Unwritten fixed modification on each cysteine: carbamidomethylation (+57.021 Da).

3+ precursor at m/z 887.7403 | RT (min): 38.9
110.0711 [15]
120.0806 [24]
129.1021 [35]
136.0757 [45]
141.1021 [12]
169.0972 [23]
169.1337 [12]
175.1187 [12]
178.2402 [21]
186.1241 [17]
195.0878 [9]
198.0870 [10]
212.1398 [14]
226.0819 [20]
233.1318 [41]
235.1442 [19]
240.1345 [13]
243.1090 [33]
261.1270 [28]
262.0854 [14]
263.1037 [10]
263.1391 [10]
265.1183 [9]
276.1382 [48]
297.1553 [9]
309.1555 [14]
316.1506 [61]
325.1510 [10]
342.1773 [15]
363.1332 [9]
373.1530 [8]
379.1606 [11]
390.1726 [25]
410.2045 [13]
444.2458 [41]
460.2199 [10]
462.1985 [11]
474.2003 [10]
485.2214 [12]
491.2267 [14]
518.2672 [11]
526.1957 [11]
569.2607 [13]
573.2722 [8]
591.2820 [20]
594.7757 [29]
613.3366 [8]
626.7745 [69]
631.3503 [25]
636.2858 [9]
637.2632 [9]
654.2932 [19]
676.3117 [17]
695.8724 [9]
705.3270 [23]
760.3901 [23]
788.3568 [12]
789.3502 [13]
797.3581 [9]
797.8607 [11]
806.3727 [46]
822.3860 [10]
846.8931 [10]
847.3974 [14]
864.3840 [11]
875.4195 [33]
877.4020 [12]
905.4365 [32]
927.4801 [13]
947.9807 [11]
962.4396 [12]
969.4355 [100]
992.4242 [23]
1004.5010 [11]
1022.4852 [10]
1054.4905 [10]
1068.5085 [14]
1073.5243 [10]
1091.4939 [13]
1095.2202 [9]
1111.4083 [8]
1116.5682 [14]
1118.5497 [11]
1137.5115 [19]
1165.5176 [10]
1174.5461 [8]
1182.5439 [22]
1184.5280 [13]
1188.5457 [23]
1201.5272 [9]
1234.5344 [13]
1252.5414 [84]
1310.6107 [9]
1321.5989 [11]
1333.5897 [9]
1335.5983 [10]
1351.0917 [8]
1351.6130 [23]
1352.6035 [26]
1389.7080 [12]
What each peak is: y3 +PAE = 316.1506, y4 +K = 444.2458, y5 +M(+15.99) = 591.2820, y6 +N = 705.3270, y7 +T = 806.3727, y8 +Y = 969.4355, y8 2+ = 485.2214, y9 +V = 1068.5085, y10 +N = 1182.5439, y11 +Q = 1310.6107, b2 +M(+15.99)I = 261.1270, b3 +E = 390.1726, b4 +K = 518.2672, b5 +L = 631.3503, b6 +E = 760.3901, b7 +D = 875.4195, b8 +F = 1022.4852, b9 +D = 1137.5115, b9 2+ = 569.2607, b10 +D = 1252.5414, b10 2+ = 626.7745, b11 +V = 1351.6130, b11 2+ = 676.3117, b13 2+ +QN = 797.3581, b14 2+ +V = 846.8931, y5-H2O = 573.2722, y7-H2O = 788.3568, y7-NH3 = 789.3502, y8-CH4SO = 905.4365, y9-CH4SO = 1004.5010, y10-CH4SO = 1118.5497, y10-NH3 = 1165.5176, b5-H2O = 613.3366, b10-CH4SO = 1188.5457, b10-H2O = 1234.5344, b11-H2O = 1333.5897, a2 = 233.1318, internal PA-CO = 141.1021, internal PA = 169.0972, internal VY-CO = 235.1442, internal QN = 243.1090, internal NM(+15.99) = 262.0854, internal DF = 263.1037, internal VY = 263.1391, internal YT = 265.1183, internal M(+15.99)K = 276.1382, internal VQN = 342.1773, internal TNM(+15.99) = 363.1332, internal YTN = 379.1606, internal TNM(+15.99)K = 491.2267, internal YTNM(+15.99) = 526.1957, imm F = 120.0806, imm Y = 136.0757, b13 2+ M+1 = 797.8607, b14 2+ M+1 = 847.3974
Proposed sequence: M(+15.99)IEKLEDFDDVQNVYTNM(+15.99)KPAE 0.99
Modifications: oxidation on M1 and oxidation on M18; Monoisotopic mass: 2660.1986 Da; Error: +0.2 ppm; Bonds covered: 18 of 21; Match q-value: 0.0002; Protein: Probable transcriptional regulatory protein CLI71_02675 (CLI71_02675, A0A0H5B4E8); Residues: 221-242; Precursor neutral mass: 2660.199 Da; Residues whose order the peaks leave open: M1-I2, P20-E22

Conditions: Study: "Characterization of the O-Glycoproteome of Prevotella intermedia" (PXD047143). The sample is from Prevotella intermedia ATCC 25611 = DSM 20706. Experimental condition: strain: ATCC 25611. The protease used was trypsin. Precursors were fragmented using HCD; instrument: Orbitrap Fusion Lumos.